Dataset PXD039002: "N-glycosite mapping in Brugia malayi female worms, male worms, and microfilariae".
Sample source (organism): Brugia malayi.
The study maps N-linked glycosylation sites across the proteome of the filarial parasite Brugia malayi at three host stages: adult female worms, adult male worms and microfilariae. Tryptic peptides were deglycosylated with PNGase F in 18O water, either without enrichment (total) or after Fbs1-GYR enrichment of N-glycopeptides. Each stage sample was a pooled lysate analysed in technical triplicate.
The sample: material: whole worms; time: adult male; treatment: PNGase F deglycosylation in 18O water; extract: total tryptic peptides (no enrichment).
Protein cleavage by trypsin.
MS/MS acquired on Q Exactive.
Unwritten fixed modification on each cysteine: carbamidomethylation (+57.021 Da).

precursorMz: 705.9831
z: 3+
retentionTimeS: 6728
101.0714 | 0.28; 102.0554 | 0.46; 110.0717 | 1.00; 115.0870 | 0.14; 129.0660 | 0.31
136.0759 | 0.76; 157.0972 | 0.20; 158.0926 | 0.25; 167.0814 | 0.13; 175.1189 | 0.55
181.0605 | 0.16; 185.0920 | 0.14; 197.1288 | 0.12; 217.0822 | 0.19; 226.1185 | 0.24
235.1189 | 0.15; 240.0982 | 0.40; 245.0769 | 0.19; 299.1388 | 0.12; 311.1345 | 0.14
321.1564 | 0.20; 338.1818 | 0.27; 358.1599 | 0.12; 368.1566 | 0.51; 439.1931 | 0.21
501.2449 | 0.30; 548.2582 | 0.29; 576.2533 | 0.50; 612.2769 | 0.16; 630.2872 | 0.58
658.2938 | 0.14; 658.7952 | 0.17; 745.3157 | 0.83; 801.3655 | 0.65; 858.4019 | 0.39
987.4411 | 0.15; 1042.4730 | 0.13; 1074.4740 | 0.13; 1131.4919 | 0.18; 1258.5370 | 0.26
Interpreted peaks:
101.07	imm Q
102.06	imm E
110.07	imm H
136.08	imm Y
157.10	PS-28 internal
158.09	y(1)-17
167.08	PS-18 internal
175.12	y(1)
185.09	PS internal
217.08	SE internal
226.12	PQ internal
235.12	HP internal
240.10	b(2)
245.08	DE internal
321.16	y(2)-17
338.18	y(2)
358.16	ELD internal
368.16	b(3)
439.19	b(4)
501.24	y(3)
548.26	a(5)
576.25	b(5)
612.28	y(4)-18
630.29	y(4)
658.29	y(11)(2+)
658.80	y(11)(2+) 13C
745.32	y(5)
801.37	b(7)
858.40	y(6)
987.44	y(7)
1042.47	b(10)
1074.47	y(8)
1131.49	y(9)
1258.54	b(12)
Likeliest peptide: [Gln->pyro-Glu]-QQQAHPQPSGSELDEYYR
Estimated probability: 99%
Modified residues: cyclisation to pyroglutamate on the N-terminus | Error: -0.9 ppm | Explained intensity: 92% | Bonds covered: 14 of 17 | Protein's organism: Brugia malayi | Precursor neutral mass: 2114.927 Da | Stretches of unproven order: Q1-Q2, P6-Q7, P8-S9